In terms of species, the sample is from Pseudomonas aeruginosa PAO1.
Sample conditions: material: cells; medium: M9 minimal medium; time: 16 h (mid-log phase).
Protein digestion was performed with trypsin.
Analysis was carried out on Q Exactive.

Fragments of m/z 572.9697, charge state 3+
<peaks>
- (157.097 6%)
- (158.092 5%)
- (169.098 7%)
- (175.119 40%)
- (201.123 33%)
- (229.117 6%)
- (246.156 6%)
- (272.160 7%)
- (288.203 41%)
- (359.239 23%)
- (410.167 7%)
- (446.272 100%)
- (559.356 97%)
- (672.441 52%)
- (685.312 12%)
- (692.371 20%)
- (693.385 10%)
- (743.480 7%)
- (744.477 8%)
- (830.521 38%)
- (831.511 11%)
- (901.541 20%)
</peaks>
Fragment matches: y1+ +R = 175.119, y2+ +A = 246.156, y3+ +L = 359.239, y4+ +S = 446.272, y5+ +L = 559.356, y6+ +L = 672.441, y7+ +A = 743.480, y9+ +AS = 901.541, b8+ = 685.312, y1-NH3+ = 158.092, b5-H2O+ = 410.167, int GV = 157.097, int VT = 201.123, int SAL = 272.160
Proposed peptide: DGPSAGVTMASALLSLAR (confident)
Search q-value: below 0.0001
From protein: Lon protease (lon, Q9I5F9)
Residues: 702-719
Measured neutral mass: 1715.887 Da